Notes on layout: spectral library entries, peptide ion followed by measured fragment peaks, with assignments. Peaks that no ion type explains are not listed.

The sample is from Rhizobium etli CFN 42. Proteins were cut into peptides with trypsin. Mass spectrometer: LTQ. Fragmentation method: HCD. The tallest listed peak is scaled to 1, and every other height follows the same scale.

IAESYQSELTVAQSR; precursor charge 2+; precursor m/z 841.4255
136.076;0.21 (imm Y)|157.134;0.20 (a2)|
175.120;0.48 (y1)|185.129;0.38 (b2)|
201.088;0.18 (internal AE)|288.120;0.18 (internal AES)|
461.249;0.44 (y4)|560.318;0.29 (y5)|
661.365;0.41 (y6)|774.449;0.52 (y7)|
903.491;0.30 (y8)|990.525;1.00 (y9)|
1100.581;0.09 (y10-H2O)|1101.561;0.22 (y10-NH3)|
1118.584;0.52 (y10)|1281.643;0.27 (y11)|
1368.682;0.38 (y12)|1497.734;0.07 (y13)
Match confidence: confident

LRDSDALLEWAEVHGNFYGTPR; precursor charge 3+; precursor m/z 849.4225
110.072;0.32 (imm H)|159.093;0.47 (imm W)|
175.120;0.16 (y1)|255.147;0.09 (y2-NH3)|
272.173;0.13 (y2)|387.168;0.09 (internal EWA)|
430.245;0.10 (y4)|507.271;0.09 (b9^2)|
524.754;0.54 (y9^2)|574.288;0.11 (y10^2)|
587.281;0.25 (b5)|593.306;0.10 (y5)|
600.308;0.09 (b10^2)|635.826;0.09 (b11^2)|
658.317;0.09 (b6)|674.327;0.09 (y12^2)|
740.376;0.11 (y6)|767.371;0.12 (y13^2)|
771.403;0.32 (b7)|843.419;0.09 (precursor-H2O^3)|
843.750;0.20 (precursor-NH3^3)|854.416;0.18 (y7)|
884.489;0.26 (b8)|911.441;1.00 (y8)|
1013.531;0.89 (b9)|1048.500;0.86 (y9)|
1147.568;0.28 (y10)|1199.613;0.14 (b10)|
1270.647;0.17 (b11)|1276.612;0.24 (y11)|
1347.652;0.23 (y12)|1371.695;0.12 (a12)|
1399.692;0.48 (b12)|1470.769;0.11 (a13)|
1498.762;0.30 (b13)
Match confidence: confident

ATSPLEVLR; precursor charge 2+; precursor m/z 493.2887
145.098;0.20 (a2)|155.082;0.25 (b2-H2O)|
157.098;0.13 (internal SP-CO)|173.093;0.16 (b2)|
175.120;0.35 (y1)|183.150;0.16 (internal PL-CO)|
185.093;0.13 (internal SP)|211.145;0.10 (internal PL)|
242.114;0.27 (b3-H2O)|288.204;0.08 (y2)|
363.730;0.94 (y6^2)|387.273;0.20 (y3)|
398.241;0.38 (y7-H2O^2)|407.247;0.28 (y7^2)|
516.316;0.59 (y4)|629.401;0.40 (y5)|
726.453;1.00 (y6)|813.486;0.73 (y7)
Match confidence: confident

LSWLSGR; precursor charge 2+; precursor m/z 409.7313
158.093;0.15 (y1-NH3)|159.092;0.69 (imm W)|
173.129;0.53 (a2)|175.120;0.91 (y1)|
201.124;0.24 (b2)|246.125;0.11 (internal SW-CO)|
274.120;0.16 (internal SW)|301.159;0.32 (y3-H2O)|
302.147;0.11 (y3-NH3)|319.174;0.65 (y3)|
369.194;0.12 (b3-H2O)|432.258;1.00 (y4)|
618.338;0.91 (y5)|687.363;0.10 (y6-H2O)|
705.371;0.97 (y6)
Match confidence: confident

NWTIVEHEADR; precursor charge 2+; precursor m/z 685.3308
159.093;0.12 (imm W)|175.120;0.36 (y1)|
273.136;0.56 (a2)|284.105;0.11 (b2-NH3)|
301.131;0.48 (b2)|361.185;0.10 (y3)|
384.169;0.29 (b3-H2O)|402.179;0.17 (b3)|
490.227;0.10 (y4)|497.252;0.10 (b4-H2O)|
535.270;0.14 (y9^2)|627.287;0.30 (y5)|
756.331;0.37 (y6)|855.399;0.76 (y7)|
968.483;0.58 (y8)|1069.532;1.00 (y9)
Match confidence: confident